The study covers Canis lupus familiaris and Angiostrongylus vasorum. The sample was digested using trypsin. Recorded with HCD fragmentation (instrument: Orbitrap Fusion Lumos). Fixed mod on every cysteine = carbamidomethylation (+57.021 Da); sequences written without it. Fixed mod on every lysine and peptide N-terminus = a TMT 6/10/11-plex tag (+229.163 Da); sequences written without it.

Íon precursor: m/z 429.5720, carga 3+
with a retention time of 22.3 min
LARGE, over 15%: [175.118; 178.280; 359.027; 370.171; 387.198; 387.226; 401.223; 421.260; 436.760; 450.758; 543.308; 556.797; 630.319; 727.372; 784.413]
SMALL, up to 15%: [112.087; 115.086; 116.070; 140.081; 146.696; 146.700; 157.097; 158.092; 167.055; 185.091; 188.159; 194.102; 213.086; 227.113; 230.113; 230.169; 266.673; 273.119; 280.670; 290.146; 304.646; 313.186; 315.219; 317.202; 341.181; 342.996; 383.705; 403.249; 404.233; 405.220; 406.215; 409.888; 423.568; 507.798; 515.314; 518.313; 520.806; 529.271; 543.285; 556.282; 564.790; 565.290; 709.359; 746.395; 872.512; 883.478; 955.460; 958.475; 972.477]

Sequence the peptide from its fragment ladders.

The precursor at m/z 429.5720, charge 3+, has a neutral mass of 1285.694 Da.

For the y series, read from the C-terminus and start from water plus a proton (19.018):
y1 175.118: +156.100 = R
y2 290.146: +115.028 = D
y3 387.198: +97.052 = P
y(n) 543.285: +156.087 = possibly R, or G + V (order not shown)
y(n) 630.319: +87.034 = S
y(n) 727.372: +97.053 = P
y(n) 883.478: +156.106 = R
Gap between the last y ion and the whole peptide (MH+): 403.22 = maybe S + S, after taking off the terminal +229.16

We read the b series from the N-terminus, starting from a proton (1.007):
b1 317.202: +316.195 = S with the terminal +229.16
b2 404.233: +87.031 = S

Reading, N- to C-terminus: SSRPS{156.087}PDR (unresolved stretches are given as masses).

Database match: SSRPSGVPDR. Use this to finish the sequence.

GV weighs 156.090, for the gap of 156.087.
The peptide's calculated mass is 1285.694 Da.

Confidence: confident
Peak annotations:
175.118 → y1+
387.198 → y3+
727.372 → y7+
543.308 → b3-NH3+
556.797 → b9++
370.171 → y3-NH3+
630.319 → y6+
401.223 → b6++
784.413 → b6-NH3+
450.758 → b7++
543.285 → y5+
158.092 → y1-NH3+
230.169 → intact tag
280.670 → b3++
213.086 → PD internal
404.233 → b2+
317.202 → b1+
273.119 → y2-NH3+
194.102 → y3++
341.181 → PSGV internal
883.478 → y8+
112.087 → imm R-NH3
157.097 → GV internal
185.091 → PS internal
290.146 → y2+
423.568 → prec-H2O+++
709.359 → y7-H2O+